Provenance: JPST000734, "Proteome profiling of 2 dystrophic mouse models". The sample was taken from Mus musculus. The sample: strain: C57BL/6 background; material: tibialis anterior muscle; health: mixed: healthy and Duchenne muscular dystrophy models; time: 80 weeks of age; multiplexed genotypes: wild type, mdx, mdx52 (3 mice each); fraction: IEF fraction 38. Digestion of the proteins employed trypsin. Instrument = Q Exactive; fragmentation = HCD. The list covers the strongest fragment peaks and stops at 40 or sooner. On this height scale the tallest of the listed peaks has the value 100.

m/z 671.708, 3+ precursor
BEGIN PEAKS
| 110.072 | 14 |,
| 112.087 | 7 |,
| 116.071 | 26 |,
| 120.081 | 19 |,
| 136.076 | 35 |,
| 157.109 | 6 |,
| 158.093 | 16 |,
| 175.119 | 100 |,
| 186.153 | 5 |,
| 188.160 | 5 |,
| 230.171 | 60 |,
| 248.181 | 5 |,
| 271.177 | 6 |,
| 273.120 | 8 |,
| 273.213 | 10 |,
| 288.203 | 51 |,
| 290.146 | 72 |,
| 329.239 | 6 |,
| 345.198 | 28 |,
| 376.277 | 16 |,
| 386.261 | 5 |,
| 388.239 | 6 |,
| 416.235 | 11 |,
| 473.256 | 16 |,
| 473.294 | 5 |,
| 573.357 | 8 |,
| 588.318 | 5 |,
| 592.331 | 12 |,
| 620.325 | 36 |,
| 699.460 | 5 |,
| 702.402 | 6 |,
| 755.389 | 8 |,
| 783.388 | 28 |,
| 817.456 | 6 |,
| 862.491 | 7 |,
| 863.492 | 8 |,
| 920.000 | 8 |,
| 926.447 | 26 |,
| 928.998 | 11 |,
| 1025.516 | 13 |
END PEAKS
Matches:
- (tmt)-DAGFYE(me)VILK(tmt)DDR (90%)
Modified residues: a TMT 6/10/11-plex tag on the N-terminus, methylation on E6 and a TMT 6/10/11-plex tag on K10
Calculated mass: 2012.0984 Da
From protein: Myomesin-1 (Myom1, Q62234)
Position in protein: 1404-1416
What each peak is: immonium R-NH3 at 112.09; immonium F at 120.08; immonium Y at 136.08; y1-H2O at 157.11; y1-NH3 at 158.09; y1 at 175.12; tag ion at 230.17; y2-NH3 at 273.12; y2 at 290.15; b1 at 345.20; a2 at 388.24; b2 at 416.24; b3 at 473.26; int K(tmt)D at 473.29; int K(tmt)DD at 588.32; a4 at 592.33; b4 at 620.33; int ILK(tmt)D at 699.46; a5 at 755.39; b5 at 783.39; b11^2 at 862.49; b12^2 at 920.00; b6 at 926.45; b7 at 1025.52